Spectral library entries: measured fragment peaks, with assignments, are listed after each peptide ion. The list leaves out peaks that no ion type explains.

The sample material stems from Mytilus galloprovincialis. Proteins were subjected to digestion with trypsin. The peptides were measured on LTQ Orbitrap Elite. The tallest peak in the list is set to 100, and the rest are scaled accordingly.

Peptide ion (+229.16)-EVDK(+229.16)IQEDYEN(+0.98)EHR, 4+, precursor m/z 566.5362
"101.0704","13" "imm(Q)"
"102.0547","22" "imm(E)"
"110.0710","29" "imm(H)"
"136.0757","100" "imm(Y)"
"158.0919","4" "y1-NH3"
"175.1187","59" "y1"
"230.1700","48" "tag ion"
"249.0975","4" "internal EH-H2O"
"267.1084","8" "internal EH"
"295.1509","12" "y2-NH3"
"312.1772","35" "y2"
"359.2128","23" "b1"
"423.2101","8" "y3-H2O"
"441.2195","27" "y3"
"458.2806","17" "b2"
"465.7877","17" "b4++"
"522.3276","12" "b5++"
"556.2471","42" "y4"
"573.3076","62" "b3"
"667.2791","17" "y10++"
"685.2899","69" "y5"
"708.3937","7" "b8++"
"848.3505","37" "y6"
"946.3594","6" "y7-NH3"
"963.3788","31" "y7"
"1092.4154","9" "y8"
"1203.4474","9" "y9-NH3"
Match confidence: secure, 99%

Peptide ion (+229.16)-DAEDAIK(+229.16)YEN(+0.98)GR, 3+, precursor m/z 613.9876
"102.0550","5" "imm(E)"
"136.0760","12" "imm(Y)"
"158.0931","8" "y1-NH3"
"175.1192","26" "y1"
"215.1147","7" "y2-NH3"
"230.1704","54" "tag ion"
"232.1406","100" "y2"
"329.1572","9" "y3-H2O"
"330.1414","6" "y3-NH3"
"345.1973","15" "b1"
"347.1671","25" "y3"
"545.2762","8" "b3"
"639.2731","8" "y5"
"660.3035","52" "b4"
"731.3415","36" "b5"
"765.3999","6" "internal K(+229.16)YEN(+0.98)"
"816.4304","6" "a6"
"844.4258","10" "b6"
Match confidence: secure, 99%

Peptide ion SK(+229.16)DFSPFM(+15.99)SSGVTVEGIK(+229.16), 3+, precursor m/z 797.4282
"120.0807","15" "imm(F)"
"173.1288","11" "internal VT-CO"
"183.1128","3" "internal VT-H2O"
"185.0922","4" "internal SP"
"201.1230","4" "internal VT"
"217.1336","16" "internal PF-CO"
"230.1701","40" "tag ion"
"235.0746","4" "internal M(+15.99)S"
"245.1285","12" "internal PF"
"258.1450","3" "internal GVT"
"376.2757","48" "y1"
"392.1639","9" "internal PFM(+15.99)"
"479.1950","6" "internal SPFM(+15.99)"
"489.3600","16" "y2"
"546.3807","61" "y3"
"560.3237","35" "b3"
"657.4088","7" "y4-H2O"
"675.4240","70" "y4"
"679.3980","18" "a4"
"707.3926","32" "b4"
"766.4296","36" "a5"
"774.4929","32" "y5"
"776.4147","17" "b5-H2O"
"794.4246","100" "b5"
"875.5389","51" "y6"
"974.6036","6" "y7"
"1010.5500","20" "a7"
"1031.6294","15" "y8"
"1038.5447","30" "b7"
"1118.6582","10" "y9"
"1185.5693","4" "b8"
"1205.6838","11" "y10"
Match confidence: secure, 98%

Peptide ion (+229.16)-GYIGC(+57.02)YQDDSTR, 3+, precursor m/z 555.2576
"101.0708","19" "imm(Q)"
"133.0428","28" "imm(C(cam))"
"136.0752","100" "imm(Y)"
"175.1182","26" "y1"
"287.1919","12" "b1"
"363.1990","26" "y3"
"422.2595","35" "a2"
"450.2546","60" "b2"
"461.1930","11" "y4-NH3"
"478.2220","24" "y4"
"535.3419","16" "a3"
"563.3373","45" "b3"
"593.2521","50" "y5"
"620.3567","33" "b4"
"721.3076","38" "y6"
"752.3936","42" "a5"
"780.3866","45" "b5"
Match confidence: secure, 99%